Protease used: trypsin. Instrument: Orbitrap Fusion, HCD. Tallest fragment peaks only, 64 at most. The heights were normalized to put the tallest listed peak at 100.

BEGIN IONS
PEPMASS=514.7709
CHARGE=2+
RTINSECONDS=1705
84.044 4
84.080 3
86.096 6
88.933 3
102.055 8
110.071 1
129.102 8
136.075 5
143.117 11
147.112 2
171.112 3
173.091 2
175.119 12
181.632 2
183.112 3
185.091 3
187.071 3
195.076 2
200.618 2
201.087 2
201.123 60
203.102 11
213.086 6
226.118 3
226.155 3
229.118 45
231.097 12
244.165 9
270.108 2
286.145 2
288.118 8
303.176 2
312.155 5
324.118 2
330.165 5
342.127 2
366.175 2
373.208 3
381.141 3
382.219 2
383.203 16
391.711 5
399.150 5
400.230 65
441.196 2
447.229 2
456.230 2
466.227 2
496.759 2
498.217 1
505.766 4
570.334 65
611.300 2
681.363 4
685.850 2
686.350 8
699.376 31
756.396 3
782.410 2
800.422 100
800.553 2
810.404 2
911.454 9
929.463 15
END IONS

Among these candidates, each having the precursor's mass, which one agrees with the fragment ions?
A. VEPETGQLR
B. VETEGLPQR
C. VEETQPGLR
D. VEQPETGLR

The answer is VETEGLPQR, option B. Per candidate, the matched b and y ions number 4 for A, 9 for B, 5 for C and 4 for D.

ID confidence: 99%
Labelled peaks:
m/z 84.044: Imm-E-H2O
m/z 86.096: Imm-L/I
m/z 102.055: Imm-E
m/z 143.117: int(GL-CO)
m/z 171.112: int(GL)
m/z 175.119: y1
m/z 187.071: int(EG)
m/z 201.123: a2
m/z 203.102: int(ET-CO)
m/z 213.086: int(ET-H2O)
m/z 226.118: int(PQ)
m/z 229.118: b2
m/z 231.097: int(ET)
m/z 270.108: int(TEG-H2O)
m/z 288.118: int(TEG)
m/z 303.176: y2
m/z 312.155: b3-H2O
m/z 330.165: b3
m/z 382.219: y3-H2O
m/z 383.203: y3-NH3
m/z 391.711: y7-H2O^2
m/z 400.230: y3
m/z 441.196: b4-H2O
m/z 456.230: y8-H2O^2
m/z 498.217: b5-H2O
m/z 505.766: p-H2O^2
m/z 570.334: y5
m/z 611.300: b6-H2O
m/z 681.363: y6-H2O
m/z 699.376: y6
m/z 782.410: y7-H2O
m/z 800.422: y7
m/z 911.454: y8-H2O
m/z 929.463: y8